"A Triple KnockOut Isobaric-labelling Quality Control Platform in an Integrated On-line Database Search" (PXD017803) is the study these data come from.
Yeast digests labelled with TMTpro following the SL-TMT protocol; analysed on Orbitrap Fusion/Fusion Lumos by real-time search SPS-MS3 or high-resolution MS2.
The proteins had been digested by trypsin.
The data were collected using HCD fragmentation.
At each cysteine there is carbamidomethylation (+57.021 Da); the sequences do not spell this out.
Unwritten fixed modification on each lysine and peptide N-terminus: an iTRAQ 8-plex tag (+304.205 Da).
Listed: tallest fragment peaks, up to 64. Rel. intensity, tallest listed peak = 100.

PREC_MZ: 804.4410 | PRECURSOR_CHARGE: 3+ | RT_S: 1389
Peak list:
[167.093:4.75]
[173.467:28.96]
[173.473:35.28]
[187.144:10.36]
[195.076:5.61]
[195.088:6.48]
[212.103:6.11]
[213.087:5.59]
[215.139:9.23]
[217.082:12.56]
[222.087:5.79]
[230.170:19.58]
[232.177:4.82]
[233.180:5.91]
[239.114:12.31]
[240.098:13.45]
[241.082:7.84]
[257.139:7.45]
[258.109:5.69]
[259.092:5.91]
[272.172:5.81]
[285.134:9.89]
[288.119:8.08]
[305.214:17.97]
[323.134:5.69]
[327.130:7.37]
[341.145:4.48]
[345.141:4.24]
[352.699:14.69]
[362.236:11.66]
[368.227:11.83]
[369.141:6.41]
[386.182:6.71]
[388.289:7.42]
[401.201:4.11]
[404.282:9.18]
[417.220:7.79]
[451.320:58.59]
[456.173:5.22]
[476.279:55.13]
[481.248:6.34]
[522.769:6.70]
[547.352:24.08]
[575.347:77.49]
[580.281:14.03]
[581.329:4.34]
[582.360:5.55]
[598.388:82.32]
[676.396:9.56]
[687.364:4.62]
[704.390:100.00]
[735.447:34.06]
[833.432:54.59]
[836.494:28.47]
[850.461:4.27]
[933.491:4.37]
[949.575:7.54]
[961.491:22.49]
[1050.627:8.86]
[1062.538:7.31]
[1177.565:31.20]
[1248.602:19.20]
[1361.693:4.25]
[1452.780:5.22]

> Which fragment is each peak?
187.14: int(LT-CO), 215.14: int(LT), 217.08: int(TD), 239.11: int(TH), 240.10: int(EQ-H2O), 241.08: int(EE-H2O), 257.14: int(HF-CO), 258.11: int(EQ), 259.09: int(EE), 285.13: int(HF), 288.12: int(TDA), 305.21: cleaved tag, 327.13: int(QTD-H2O), 345.14: int(QTD), 362.24: b1+, 368.23: y3++, 386.18: int(THF), 401.20: int(TDAL), 451.32: y1+, 476.28: b2+, 547.35: a3+, 575.35: b3+, 582.36: y7++, 598.39: y2+, 676.40: a4+, 687.36: b4-NH3+, 704.39: b4+, 735.45: y3+, 833.43: b5+, 836.49: y4+, 933.49: a6+, 949.58: y5+, 961.49: b6+, 1050.63: y6+, 1062.54: b7+, 1177.57: b8+, 1248.60: b9+, 1361.69: b10+

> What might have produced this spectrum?
GNVEEQTDALTITHFK
Assignment confidence: near certain

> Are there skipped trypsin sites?
None.

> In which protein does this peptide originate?
Reduced viability upon starvation protein 167 (RVS167, P39743), residues 261 to 276.

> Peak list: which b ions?
b1, b2, b3, b4, b5, b6, b7, b8, b9 and b10.

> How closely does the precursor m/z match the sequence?
Calculation gives m/z 804.4391, hence an error of +2.4 ppm.